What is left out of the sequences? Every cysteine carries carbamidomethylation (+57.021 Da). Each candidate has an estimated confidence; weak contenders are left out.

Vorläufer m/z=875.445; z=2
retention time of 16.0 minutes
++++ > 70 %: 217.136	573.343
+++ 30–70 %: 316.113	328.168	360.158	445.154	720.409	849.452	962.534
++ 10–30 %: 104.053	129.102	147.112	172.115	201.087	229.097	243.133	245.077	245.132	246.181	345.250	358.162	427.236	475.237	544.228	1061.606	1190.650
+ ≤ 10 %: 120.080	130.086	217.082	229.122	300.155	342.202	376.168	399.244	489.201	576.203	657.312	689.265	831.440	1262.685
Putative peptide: MIDEAEVLEFPMVVK (prob. 99%)
Modified residues: none; Intensity explained: 88%; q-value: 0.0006; Measured neutral mass: 1748.875 Da; Order not shown by the fragments: M1-I2, P11-M12
Annotation: {"y1": 147.112, "y2": 246.181, "y3": 345.250, "y5": 573.343, "y6": 720.409, "y7": 849.452, "y8": 962.534, "y9": 1061.606, "y10": 1190.650, "b2": 245.132, "b3": 360.158, "b4": 489.201, "y1-H2O": 129.102, "y1-NH3": 130.086, "y7-H2O": 831.440, "a2": 217.136, "internal-EA": 201.087, "internal-DE-CO": 217.082, "internal-LE": 243.133, "internal-DE": 245.077, "internal-AEV": 300.155, "internal-DEA": 316.113, "internal-PMV": 328.168, "internal-EVL": 342.202, "internal-IDE": 358.162, "internal-FPM": 376.168, "internal-PMVV": 427.236, "internal-DEAE": 445.154, "internal-FPMV": 475.237, "imm. M": 104.053, "imm. F": 120.080}

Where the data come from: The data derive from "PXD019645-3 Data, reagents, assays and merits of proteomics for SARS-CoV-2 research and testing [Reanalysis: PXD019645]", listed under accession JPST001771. The peptides come from proteins digested with trypsin. Acquisition was done on Orbitrap Fusion Lumos.